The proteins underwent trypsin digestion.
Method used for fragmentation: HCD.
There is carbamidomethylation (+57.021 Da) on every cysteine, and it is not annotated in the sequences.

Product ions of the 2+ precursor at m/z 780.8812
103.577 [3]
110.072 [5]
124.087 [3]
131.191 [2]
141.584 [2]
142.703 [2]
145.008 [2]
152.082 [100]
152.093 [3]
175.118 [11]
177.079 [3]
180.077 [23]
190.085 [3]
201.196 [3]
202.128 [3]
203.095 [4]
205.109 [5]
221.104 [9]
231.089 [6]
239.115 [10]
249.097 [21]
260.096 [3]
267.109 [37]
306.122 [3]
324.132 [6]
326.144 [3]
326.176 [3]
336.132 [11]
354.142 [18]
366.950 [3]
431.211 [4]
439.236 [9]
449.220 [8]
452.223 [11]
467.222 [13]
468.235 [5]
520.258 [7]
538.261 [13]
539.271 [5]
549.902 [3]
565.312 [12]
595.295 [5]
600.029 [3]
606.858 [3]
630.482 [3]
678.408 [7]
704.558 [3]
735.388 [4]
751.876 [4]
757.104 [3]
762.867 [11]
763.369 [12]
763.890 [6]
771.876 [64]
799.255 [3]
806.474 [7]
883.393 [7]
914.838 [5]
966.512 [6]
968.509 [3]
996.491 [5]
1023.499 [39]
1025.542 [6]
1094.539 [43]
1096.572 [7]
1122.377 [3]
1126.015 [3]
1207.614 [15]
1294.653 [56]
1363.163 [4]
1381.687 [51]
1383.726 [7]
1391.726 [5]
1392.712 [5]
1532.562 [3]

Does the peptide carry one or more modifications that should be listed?
Yes, it is modified: acetylation on the N-terminus.

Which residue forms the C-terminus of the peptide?
It is arginine (R).

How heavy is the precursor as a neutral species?
M = (m/z − 1.00728) × 2 = 1559.748 Da.

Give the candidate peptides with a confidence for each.
[+42.0106]-HSSLAGCQIINYR
How sure: very strong, 99%

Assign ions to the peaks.
mz,ion
175.118,y1
452.223,y3
565.312,y4
1023.499,y8
1094.539,y9
1207.614,y10
1294.653,y11
1381.687,y12
180.077,b1
267.109,b2
354.142,b3
467.222,b4
538.261,b5
249.097,b2-H2O
336.132,b3-H2O
449.220,b4-H2O
520.258,b5-H2O
152.082,a1
239.115,a2
326.144,a3
771.876,parent-H2O++
110.072,H immonium

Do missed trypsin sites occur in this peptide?
None present.

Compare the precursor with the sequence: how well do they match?
Theoretical m/z = 780.8830, thus error = -2.3 ppm.

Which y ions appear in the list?
y1, y3, y4, y8, y9, y10, y11 and y12.

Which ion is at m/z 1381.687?
Ion: y12. m/z: 1381.687. Corresponds to the last 12 residues (SSLAGCQIINYR), charge 1+.